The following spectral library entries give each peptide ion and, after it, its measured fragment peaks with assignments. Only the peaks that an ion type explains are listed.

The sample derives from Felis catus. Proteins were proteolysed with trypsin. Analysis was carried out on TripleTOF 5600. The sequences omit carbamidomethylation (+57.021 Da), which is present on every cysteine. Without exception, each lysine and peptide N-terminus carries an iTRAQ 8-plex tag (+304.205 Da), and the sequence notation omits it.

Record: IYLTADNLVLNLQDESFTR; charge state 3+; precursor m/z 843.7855
136.076:20 <imm. Y>;
175.118:31 <y1>;
228.133:23 <internal NL>;
390.300:15 <a1>;
418.293:100 <b1>;
510.269:19 <y4>;
581.360:46 <b2>;
639.311:36 <y5>;
694.442:57 <b3>;
754.340:23 <y6>;
777.471:19 <b4-H2O>;
795.493:22 <b4>;
882.393:23 <y7>;
981.556:30 <b6>;
995.494:16 <y8>;
1095.608:54 <b7>;
1109.503:13 <y9>;
1208.689:21 <b8>;
1222.595:38 <y10>
P(correct): 99%